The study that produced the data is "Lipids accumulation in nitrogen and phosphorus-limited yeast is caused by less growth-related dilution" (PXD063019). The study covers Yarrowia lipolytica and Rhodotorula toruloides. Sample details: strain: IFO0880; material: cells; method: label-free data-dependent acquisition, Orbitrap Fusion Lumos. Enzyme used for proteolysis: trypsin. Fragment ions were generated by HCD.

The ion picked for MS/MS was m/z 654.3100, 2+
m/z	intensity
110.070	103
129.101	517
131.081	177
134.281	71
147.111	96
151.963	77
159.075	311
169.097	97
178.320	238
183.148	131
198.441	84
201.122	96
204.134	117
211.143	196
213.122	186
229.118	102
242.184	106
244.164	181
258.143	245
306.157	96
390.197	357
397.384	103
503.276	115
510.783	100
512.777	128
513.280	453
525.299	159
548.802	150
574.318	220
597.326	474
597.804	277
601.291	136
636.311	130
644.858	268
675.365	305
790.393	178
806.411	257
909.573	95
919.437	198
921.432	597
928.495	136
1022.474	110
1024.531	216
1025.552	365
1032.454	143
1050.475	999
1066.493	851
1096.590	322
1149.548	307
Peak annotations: 147.111 = y1+, 204.134 = y2+, 390.197 = y4+, 503.276 = y5+, 574.318 = y6+, 675.365 = y7+, 806.411 = y8+, 921.432 = y9+, 1050.475 = y10+, 1149.548 = y11+, 159.075 = b2+, 258.143 = b3+, 129.101 = y1-H2O+, 1032.454 = y10-H2O+, 131.081 = a2+
Rank 1: SAVEDMTAIGEGK (99%)
PTMs: none | Formula: C53H90N14O22S | Theoretical neutral mass: 1306.6075 Da | Mass error: -1.6 ppm | Observed mass: 1306.605 Da | Peptide ends: one end was not made by the enzyme | Order not fixed by the main ion series: S1-A2, G10-E11